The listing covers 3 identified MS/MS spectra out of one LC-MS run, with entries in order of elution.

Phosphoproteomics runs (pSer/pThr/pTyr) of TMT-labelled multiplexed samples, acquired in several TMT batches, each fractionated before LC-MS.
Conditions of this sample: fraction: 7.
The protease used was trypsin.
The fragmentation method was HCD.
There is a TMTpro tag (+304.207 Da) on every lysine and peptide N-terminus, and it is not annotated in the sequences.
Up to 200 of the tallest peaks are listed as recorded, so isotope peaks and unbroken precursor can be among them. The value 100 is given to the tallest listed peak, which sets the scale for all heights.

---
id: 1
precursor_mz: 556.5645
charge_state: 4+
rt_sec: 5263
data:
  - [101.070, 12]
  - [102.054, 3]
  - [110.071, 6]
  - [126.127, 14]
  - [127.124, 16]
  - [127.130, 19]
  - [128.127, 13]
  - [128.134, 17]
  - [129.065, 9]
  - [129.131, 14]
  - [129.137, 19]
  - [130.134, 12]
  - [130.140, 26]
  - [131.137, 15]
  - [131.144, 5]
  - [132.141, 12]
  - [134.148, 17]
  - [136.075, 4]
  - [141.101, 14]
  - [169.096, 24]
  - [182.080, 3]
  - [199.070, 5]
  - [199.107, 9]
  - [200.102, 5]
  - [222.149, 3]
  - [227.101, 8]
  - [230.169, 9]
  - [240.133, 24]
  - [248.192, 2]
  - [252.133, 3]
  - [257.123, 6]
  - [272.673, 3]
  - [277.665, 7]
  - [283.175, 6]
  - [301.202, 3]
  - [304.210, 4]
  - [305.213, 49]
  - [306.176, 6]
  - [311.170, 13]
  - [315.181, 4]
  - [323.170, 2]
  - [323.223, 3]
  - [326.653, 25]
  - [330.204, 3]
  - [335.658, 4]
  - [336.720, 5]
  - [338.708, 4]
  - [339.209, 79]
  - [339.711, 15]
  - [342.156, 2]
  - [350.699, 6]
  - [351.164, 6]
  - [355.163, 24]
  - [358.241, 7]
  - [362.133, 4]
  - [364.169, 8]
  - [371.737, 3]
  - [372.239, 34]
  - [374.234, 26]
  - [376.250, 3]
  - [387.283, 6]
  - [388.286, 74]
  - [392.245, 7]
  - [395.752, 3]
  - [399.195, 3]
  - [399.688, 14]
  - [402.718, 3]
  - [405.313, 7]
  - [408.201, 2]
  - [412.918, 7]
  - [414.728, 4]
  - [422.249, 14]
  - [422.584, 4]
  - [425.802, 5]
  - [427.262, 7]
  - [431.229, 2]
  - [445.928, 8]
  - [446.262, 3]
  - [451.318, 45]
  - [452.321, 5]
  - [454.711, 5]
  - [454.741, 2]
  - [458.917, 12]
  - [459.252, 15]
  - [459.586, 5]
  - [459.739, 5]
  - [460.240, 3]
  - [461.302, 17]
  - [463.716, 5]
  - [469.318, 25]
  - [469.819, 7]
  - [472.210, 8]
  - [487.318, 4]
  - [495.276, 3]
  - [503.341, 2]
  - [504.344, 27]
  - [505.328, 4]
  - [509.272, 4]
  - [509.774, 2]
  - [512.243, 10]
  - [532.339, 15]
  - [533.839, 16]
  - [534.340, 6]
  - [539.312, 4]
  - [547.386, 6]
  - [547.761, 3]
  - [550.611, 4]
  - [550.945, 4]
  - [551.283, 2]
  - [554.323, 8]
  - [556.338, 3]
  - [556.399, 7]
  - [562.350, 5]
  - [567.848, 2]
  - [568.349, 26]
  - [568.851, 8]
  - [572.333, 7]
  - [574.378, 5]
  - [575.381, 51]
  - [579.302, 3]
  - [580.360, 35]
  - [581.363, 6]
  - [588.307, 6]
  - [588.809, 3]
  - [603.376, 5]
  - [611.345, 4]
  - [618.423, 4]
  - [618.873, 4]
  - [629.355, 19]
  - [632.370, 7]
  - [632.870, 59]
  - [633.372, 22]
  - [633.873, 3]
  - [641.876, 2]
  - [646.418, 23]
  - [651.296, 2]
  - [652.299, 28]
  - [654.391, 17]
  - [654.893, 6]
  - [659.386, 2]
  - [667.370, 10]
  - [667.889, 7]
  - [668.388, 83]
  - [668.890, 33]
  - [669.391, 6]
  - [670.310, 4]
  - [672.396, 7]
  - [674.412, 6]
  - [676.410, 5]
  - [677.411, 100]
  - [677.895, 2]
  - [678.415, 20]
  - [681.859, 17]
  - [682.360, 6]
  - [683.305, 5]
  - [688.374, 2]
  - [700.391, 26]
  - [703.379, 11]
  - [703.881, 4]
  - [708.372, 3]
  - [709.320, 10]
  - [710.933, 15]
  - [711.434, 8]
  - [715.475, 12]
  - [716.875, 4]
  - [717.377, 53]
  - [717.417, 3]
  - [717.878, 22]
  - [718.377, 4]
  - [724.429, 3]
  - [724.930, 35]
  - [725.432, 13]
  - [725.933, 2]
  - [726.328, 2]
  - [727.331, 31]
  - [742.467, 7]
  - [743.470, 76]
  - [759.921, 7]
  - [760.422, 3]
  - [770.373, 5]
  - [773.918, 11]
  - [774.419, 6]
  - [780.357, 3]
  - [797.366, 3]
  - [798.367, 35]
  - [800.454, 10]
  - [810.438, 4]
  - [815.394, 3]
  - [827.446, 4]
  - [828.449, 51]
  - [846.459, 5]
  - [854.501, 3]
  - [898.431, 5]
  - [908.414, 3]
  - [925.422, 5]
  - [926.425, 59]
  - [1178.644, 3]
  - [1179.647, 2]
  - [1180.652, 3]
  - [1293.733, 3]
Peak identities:
ion	m/z
y1	451.318
y2	580.360
y3	677.411
y3²⁺	339.209
y4²⁺	395.752
b1	392.245
b2	505.328
b3²⁺	469.318
b4²⁺	533.839
b6²⁺	681.859
b7²⁺	717.377
b8²⁺	773.918
y2-H2O	562.350
y3-H2O²⁺	330.204
b2-H2O	487.318
b5-H3PO4²⁺	568.349
b6-H3PO4²⁺	632.870
b7-H3PO4²⁺	668.388
b7-H2O²⁺	708.372
b8-H3PO4²⁺	724.930
Imm-E	102.054
cleaved tag	305.213
tag reporter	126.127
tag reporter	127.124
tag reporter	127.130
tag reporter	128.127
tag reporter	128.134
tag reporter	129.131
tag reporter	129.137
tag reporter	130.134
tag reporter	130.140
tag reporter	131.137
tag reporter	131.144
tag reporter	132.141
tag reporter	134.148
y3²⁺ iso1	339.711
y1 iso1	452.321
b3²⁺ iso1	469.819
b4²⁺ iso1	534.340
b5-H3PO4²⁺ iso1	568.851
y2 iso1	581.363
b6-H3PO4²⁺ iso1	633.372
b6-H3PO4²⁺ iso2	633.873
b7-H3PO4²⁺ iso1	668.890
b7-H3PO4²⁺ iso2	669.391
y3 iso1	678.415
b6²⁺ iso1	682.360
b7²⁺ iso1	717.878
b7²⁺ iso2	718.377
b8-H3PO4²⁺ iso1	725.432
b8-H3PO4²⁺ iso2	725.933
b8²⁺ iso1	774.419
First choice: SLKES(ph)EALPEK (0.95)

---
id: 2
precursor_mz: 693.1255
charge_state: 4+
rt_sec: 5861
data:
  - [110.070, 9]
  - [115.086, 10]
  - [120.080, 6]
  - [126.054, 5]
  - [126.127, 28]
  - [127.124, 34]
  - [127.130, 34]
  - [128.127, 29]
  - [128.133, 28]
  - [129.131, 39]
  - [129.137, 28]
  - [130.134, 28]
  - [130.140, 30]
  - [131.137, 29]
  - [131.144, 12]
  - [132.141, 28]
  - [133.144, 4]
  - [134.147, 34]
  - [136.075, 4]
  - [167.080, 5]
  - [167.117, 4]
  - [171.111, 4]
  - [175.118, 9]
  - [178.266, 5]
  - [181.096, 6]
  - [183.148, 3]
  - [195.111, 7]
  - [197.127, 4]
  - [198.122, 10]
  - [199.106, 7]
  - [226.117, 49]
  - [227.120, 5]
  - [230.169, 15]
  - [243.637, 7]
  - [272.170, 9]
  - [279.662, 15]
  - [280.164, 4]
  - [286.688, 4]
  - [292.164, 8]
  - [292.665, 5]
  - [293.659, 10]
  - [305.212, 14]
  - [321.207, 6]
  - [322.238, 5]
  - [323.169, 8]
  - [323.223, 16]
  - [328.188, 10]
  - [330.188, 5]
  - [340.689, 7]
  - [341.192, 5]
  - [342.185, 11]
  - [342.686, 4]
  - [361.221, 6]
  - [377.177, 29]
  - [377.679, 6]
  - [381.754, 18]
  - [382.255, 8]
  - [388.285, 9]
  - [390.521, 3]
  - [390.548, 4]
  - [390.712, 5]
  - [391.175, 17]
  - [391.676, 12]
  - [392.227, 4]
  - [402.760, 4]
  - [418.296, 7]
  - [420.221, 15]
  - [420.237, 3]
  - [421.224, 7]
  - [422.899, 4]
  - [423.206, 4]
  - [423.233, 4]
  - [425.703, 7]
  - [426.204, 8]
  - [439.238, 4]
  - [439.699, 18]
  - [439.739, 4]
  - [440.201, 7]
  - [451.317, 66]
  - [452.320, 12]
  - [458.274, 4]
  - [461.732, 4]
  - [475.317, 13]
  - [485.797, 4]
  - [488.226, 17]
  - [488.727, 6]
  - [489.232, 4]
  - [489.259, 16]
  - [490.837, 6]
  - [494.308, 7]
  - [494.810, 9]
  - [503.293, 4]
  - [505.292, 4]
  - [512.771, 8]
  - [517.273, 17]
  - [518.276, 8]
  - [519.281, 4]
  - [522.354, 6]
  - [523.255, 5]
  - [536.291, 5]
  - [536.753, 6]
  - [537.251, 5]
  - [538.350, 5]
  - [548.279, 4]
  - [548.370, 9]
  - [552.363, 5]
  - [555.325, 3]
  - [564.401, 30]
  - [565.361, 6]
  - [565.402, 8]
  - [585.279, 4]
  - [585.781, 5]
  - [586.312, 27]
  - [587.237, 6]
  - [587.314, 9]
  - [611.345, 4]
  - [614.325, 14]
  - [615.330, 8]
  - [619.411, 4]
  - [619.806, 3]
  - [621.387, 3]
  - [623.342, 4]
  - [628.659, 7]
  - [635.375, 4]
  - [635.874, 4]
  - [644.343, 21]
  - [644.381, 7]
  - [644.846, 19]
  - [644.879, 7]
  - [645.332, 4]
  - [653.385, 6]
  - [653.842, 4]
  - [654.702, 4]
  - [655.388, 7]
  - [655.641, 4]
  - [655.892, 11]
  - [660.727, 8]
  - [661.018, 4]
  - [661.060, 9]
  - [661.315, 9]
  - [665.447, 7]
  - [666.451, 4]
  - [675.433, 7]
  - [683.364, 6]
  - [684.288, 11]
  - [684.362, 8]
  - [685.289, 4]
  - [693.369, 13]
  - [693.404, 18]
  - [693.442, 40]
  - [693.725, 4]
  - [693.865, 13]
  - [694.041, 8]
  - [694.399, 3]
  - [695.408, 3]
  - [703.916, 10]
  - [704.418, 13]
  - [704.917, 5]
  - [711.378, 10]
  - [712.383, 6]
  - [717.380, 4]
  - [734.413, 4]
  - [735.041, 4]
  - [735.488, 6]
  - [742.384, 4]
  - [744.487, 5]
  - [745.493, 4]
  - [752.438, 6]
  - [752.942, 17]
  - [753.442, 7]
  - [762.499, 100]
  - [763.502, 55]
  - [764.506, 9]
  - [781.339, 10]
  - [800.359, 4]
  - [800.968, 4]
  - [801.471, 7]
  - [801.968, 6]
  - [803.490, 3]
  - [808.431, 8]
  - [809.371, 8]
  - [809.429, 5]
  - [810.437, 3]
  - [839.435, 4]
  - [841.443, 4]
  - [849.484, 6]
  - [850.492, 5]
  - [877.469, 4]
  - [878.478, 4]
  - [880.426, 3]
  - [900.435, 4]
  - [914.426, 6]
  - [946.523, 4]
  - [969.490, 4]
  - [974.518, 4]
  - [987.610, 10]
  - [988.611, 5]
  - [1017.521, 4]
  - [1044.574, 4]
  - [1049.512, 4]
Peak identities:
ion	m/z
y1	451.317
y2	564.401
y3	665.447
y4	762.499
y4²⁺	381.754
y6	987.610
y6²⁺	494.308
y9²⁺	655.388
y10²⁺	703.916
y11²⁺	752.438
y12²⁺	800.968
b1	420.237
b2	587.237
b3	684.288
b4	781.339
y4-H2O	744.487
y6-NH3²⁺	485.797
y10-NH3²⁺	695.408
b2-H3PO4	489.259
b3-H3PO4	586.312
b4-H3PO4	683.364
b6-H3PO4	877.469
b7-H3PO4	974.518
int. PPP	292.164
int. PPQ	323.169
int. PPPQ	420.221
int. PPPPQ	517.273
int. PPQPQ	548.279
int. PPPPPQ	614.325
int. PPPQPQ	645.332
cleaved tag	305.212
tag reporter	126.127
tag reporter	127.124
tag reporter	127.130
tag reporter	128.127
tag reporter	128.133
tag reporter	129.131
tag reporter	129.137
tag reporter	130.134
tag reporter	130.140
tag reporter	131.137
tag reporter	131.144
tag reporter	132.141
tag reporter	133.144
tag reporter	134.147
y4²⁺ iso1	382.255
int. PPPQ iso1	421.224
y1 iso1	452.320
int. PPPPQ iso1	518.276
int. PPPPQ iso2	519.281
y2 iso1	565.402
b3-H3PO4 iso1	587.314
int. PPPPPQ iso1	615.330
y3 iso1	666.451
b3 iso1	685.289
y10²⁺ iso1	704.418
y10²⁺ iso2	704.917
y4-H2O iso1	745.493
y4 iso1	763.502
y4 iso2	764.506
y12²⁺ iso1	801.471
y12²⁺ iso2	801.968
b6-H3PO4 iso1	878.478
y6 iso1	988.611
First choice: DS(ph)PPPPPPPPPPPQPQPTLK (0.98)

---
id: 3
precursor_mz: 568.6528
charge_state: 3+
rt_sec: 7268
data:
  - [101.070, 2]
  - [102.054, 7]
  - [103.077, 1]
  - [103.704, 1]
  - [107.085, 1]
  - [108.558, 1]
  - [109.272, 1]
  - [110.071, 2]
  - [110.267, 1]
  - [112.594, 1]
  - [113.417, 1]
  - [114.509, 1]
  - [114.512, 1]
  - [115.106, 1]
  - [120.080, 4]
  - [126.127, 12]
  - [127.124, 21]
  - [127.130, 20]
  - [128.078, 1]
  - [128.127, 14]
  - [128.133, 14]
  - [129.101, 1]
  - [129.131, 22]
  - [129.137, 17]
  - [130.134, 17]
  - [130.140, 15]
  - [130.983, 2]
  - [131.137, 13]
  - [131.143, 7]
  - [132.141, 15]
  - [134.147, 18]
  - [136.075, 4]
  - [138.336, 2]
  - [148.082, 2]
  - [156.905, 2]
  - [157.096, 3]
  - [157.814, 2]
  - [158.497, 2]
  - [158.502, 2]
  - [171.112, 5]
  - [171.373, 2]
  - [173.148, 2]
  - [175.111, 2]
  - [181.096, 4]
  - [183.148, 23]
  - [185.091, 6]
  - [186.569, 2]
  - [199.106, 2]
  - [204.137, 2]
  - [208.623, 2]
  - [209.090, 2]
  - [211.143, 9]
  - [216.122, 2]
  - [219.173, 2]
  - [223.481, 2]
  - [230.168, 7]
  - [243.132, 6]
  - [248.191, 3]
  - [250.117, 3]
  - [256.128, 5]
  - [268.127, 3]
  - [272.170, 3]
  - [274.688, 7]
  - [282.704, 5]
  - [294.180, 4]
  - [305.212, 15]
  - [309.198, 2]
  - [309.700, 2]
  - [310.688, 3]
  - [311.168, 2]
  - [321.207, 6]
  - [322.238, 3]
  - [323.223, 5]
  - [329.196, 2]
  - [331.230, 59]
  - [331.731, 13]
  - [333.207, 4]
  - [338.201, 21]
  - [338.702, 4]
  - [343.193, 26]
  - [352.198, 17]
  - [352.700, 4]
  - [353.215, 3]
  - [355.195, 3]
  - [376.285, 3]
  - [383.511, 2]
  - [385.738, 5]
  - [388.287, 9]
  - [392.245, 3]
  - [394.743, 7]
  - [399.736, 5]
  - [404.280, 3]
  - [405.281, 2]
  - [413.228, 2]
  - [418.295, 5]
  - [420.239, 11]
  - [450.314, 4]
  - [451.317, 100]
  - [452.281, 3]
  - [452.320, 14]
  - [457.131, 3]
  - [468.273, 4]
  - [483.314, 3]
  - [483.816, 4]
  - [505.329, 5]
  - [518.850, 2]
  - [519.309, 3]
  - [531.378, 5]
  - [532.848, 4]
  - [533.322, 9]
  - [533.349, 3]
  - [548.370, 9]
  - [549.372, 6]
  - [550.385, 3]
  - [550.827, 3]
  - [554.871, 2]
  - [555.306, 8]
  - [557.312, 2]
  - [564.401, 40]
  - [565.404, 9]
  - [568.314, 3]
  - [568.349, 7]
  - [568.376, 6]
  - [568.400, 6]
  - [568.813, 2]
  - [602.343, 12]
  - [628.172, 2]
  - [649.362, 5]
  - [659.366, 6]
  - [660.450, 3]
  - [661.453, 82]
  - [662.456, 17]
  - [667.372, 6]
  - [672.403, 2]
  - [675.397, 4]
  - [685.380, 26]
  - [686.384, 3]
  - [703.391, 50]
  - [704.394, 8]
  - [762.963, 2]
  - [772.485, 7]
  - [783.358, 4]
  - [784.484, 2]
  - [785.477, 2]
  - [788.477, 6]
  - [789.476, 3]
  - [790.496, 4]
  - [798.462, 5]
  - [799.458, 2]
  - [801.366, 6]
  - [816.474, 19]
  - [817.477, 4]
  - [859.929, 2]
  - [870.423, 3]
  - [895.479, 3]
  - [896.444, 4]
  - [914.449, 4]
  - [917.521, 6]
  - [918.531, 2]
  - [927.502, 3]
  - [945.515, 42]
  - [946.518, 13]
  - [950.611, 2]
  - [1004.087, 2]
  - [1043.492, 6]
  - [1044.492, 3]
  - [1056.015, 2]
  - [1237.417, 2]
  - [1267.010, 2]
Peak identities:
ion	m/z
y1	451.317
y2	564.401
y2²⁺	282.704
y3	661.453
y3²⁺	331.230
y4	790.496
b1	420.239
b2	533.322
b4	801.366
b5	914.449
b6	1043.492
y4-H2O	772.485
b3-H3PO4	602.343
b4-H3PO4	703.391
b4-H2O	783.358
b5-H3PO4	816.474
b5-H2O	896.444
b6-H3PO4	945.515
a1	392.245
a2	505.329
int. PL-CO	183.148
int. PL	211.143
int. IE	243.132
Imm-E	102.054
cleaved tag	305.212
tag reporter	126.127
tag reporter	127.124
tag reporter	127.130
tag reporter	128.127
tag reporter	128.133
tag reporter	129.131
tag reporter	129.137
tag reporter	130.134
tag reporter	130.140
tag reporter	131.137
tag reporter	131.143
tag reporter	132.141
tag reporter	134.147
y3²⁺ iso1	331.731
y1 iso1	452.320
y2 iso1	565.404
y3 iso1	662.456
b4-H3PO4 iso1	704.394
b5-H3PO4 iso1	817.477
b6-H3PO4 iso1	946.518
b6 iso1	1044.492
First choice: DLS(ph)TIEPLK (0.95)